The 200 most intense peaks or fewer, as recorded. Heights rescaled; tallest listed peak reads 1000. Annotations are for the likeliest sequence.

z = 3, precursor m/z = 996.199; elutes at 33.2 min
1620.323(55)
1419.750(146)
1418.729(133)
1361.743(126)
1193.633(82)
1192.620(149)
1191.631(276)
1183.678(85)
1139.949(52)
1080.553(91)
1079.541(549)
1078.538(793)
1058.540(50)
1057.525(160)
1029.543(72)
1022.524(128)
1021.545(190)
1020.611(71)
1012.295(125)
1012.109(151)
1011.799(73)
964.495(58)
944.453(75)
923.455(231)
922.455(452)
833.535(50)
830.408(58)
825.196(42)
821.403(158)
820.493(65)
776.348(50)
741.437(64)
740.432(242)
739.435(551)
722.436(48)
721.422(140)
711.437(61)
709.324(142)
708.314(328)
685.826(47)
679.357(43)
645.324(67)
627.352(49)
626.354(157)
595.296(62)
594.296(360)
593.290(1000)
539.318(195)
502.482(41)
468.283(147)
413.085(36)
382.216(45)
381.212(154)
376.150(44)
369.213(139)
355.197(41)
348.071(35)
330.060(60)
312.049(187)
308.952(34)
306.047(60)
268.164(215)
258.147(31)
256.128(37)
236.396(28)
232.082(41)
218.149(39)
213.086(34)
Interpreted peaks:
- y2+ +AK, 218.15
- y3+ +Y, 381.21
- y5+ +PD, 593.29
- y6+ +D, 708.31
- y7+ +L, 821.40
- y8+ +T, 922.46
- y10+ +GV, 1078.54
- y11+ +L, 1191.63
- y13+ +GL, 1361.74
- y14+ +G, 1418.73
- b4+, 369.21
- b5+ +V, 468.28
- b7+ +TG, 626.35
- b8+ +L, 739.44
- b11+ +PAI, 1020.61
- b12+ +Y, 1183.68
- b8-H2O+, 721.42
- a8+, 711.44
- int DP, 213.09
- int SPA, 256.13
- int VTG, 258.15
- int PAV, 268.16
- int SPAV, 355.20
- int PDY, 376.15
- int PAVTGL, 539.32
- int PAIYAE, 645.32
- y3+ M+1, 382.22
- y5+ M+1, 594.30
- y5+ M+2, 595.30
- b7+ M+1, 627.35
- y6+ M+1, 709.32
- b8+ M+1, 740.43
- b8+ M+2, 741.44
- y8+ M+1, 923.46
- y10+ M+1, 1079.54
- y10+ M+2, 1080.55
Peptide call: LSPAVTGLPAIYAEGQGGLLGVTLDPDYAK, probability 99%
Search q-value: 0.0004; Source protein: Glucose / sorbosone dehydrogenase (CCNA_01575, A0A0H3C7S1); Protein positions: 103-132; Species: Caulobacter vibrioides

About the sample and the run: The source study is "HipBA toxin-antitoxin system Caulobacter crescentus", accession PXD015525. In terms of species, the sample is from Caulobacter vibrioides NA1000. The study examines three hipBA toxin-antitoxin modules in Caulobacter crescentus and their role in antibiotic persistence and phosphorylation of aminoacyl-tRNA synthetases. These runs are an initial phosphoproteome of unstressed wild-type NA1000 in exponential growth, analysed as strong cation exchange fractions enriched for phosphopeptides. Sample details: strain: NA1000; material: cells; genotype: wild type; time: exponential phase; medium: PYE; extract: SCX fraction, IMAC phosphopeptide enrichment. Proteins were digested with trypsin. Instrument: Q Exactive; fragmentation: HCD.